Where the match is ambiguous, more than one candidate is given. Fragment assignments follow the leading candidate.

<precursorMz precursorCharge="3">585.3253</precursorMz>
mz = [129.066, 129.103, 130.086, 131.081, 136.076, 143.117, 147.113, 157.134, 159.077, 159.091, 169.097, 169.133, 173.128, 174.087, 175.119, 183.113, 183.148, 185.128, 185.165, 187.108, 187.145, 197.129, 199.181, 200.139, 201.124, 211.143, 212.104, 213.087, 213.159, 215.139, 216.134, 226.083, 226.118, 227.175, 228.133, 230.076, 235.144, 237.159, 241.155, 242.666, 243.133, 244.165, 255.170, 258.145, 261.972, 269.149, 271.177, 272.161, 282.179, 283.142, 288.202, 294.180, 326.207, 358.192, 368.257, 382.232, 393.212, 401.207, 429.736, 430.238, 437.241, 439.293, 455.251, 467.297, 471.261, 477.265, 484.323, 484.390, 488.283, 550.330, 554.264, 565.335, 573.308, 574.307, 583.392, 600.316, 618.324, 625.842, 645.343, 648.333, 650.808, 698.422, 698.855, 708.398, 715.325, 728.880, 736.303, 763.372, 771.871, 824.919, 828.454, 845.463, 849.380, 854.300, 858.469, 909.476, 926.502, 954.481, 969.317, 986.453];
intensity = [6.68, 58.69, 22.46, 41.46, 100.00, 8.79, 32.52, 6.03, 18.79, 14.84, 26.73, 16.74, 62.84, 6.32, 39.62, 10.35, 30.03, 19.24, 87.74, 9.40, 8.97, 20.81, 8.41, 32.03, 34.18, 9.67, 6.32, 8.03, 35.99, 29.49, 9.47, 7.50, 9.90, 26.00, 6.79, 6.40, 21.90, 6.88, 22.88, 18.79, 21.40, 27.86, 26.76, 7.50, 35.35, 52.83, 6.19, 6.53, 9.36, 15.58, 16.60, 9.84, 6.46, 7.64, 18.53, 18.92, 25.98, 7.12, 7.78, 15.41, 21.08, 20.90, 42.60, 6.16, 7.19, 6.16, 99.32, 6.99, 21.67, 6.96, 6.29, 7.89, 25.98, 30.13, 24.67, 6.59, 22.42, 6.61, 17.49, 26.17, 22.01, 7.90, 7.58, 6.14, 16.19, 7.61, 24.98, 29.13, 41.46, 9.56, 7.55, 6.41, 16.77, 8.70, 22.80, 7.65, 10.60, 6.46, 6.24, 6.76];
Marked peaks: 175.119 = y1 +R; 288.202 = y2 +L; 484.323 = y4 +PV; 242.666 = y4(2+); 583.392 = y5 +V; 698.422 = y6 +D; 926.502 = y8 +NN; 159.077 = b2 +SA; 471.261 = b5 +SKP; 618.324 = b6 +F; 358.192 = b7(2+) +P; 828.454 = b8 +L; 271.177 = y2-NH3; 467.297 = y4-NH3; 909.476 = y8-NH3; 600.316 = b6-H2O; 131.081 = a2
Sequence: SASKPFPLNNDVPVLR
Posterior probability: 99%
Modified residues: none | Monoisotopic mass: 1752.9523 Da | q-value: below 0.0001 | Source protein: Coatomer subunit delta (TRIADDRAFT_61957, B3SCF9) | Location: 387-402 | Order not shown by the fragments: S1-A2, S3-P5, P13-V14

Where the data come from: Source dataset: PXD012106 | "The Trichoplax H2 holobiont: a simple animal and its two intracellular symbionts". The sample was prepared from Trichoplax sp. H2. The sample was digested using trypsin. Recorded with HCD fragmentation (instrument: Q Exactive).